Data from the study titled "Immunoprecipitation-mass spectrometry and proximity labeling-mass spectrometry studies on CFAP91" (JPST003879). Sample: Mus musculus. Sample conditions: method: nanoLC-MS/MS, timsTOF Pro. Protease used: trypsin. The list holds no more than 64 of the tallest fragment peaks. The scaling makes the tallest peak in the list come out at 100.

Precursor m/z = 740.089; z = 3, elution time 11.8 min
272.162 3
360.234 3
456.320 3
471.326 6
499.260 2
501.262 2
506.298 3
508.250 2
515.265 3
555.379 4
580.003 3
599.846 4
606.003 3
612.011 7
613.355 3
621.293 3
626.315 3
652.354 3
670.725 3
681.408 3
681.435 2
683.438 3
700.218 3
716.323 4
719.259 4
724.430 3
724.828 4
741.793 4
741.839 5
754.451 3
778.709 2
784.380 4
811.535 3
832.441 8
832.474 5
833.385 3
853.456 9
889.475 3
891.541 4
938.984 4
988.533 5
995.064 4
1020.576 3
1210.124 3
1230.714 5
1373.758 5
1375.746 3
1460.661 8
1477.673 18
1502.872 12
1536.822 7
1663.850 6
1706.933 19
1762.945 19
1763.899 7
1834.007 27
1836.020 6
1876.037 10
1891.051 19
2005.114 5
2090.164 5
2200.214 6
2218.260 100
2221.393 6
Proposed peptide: KTLLGPAYGSPIEHAQVLPVK
Estimated probability: 99%
PTMs: none
From protein: Cilia- and flagella-associated protein 251 (Cfap251, E9Q743)
Location: 982-1002
Residues the ladder does not order: P6-A7, Y8-S10, P11-I12, H14-A15, P19-K21
Peak labels:
272.162 3 unknown
360.234 3 unknown
456.320 3 b(4)
471.326 6 unknown
499.260 2 unknown
501.262 2 unknown
506.298 3 unknown
508.250 2 unknown
515.265 3 unknown
555.379 4 y(5)
580.003 3 unknown
599.846 4 b(12)^2
606.003 3 unknown
612.011 7 unknown
613.355 3 unknown
621.293 3 unknown
626.315 3 unknown
652.354 3 unknown
670.725 3 unknown
681.408 3 unknown
681.435 2 b(7)
683.438 3 y(6)
700.218 3 unknown
716.323 4 unknown
719.259 4 unknown
724.430 3 unknown
724.828 4 unknown
741.793 4 unknown
741.839 5 unknown
754.451 3 unknown
778.709 2 unknown
784.380 4 unknown
811.535 3 unknown
832.441 8 b(16)^2
832.474 5 unknown
833.385 3 unknown
853.456 9 y(16)^2
889.475 3 unknown
891.541 4 y(8)
938.984 4 unknown
988.533 5 b(10)
995.064 4 y(19)^2
1020.576 3 y(9)
1210.124 3 unknown
1230.714 5 y(11)
1373.758 5 unknown
1375.746 3 unknown
1460.661 8 unknown
1477.673 18 unknown
1502.872 12 unknown
1536.822 7 unknown
1663.850 6 b(16)
1706.933 19 unknown
1762.945 19 b(17)
1763.899 7 unknown
1834.007 27 unknown
1836.020 6 unknown
1876.037 10 b(18)
1891.051 19 unknown
2005.114 5 unknown
2090.164 5 y(20)
2200.214 6 unknown
2218.260 100 precursor
2221.393 6 unknown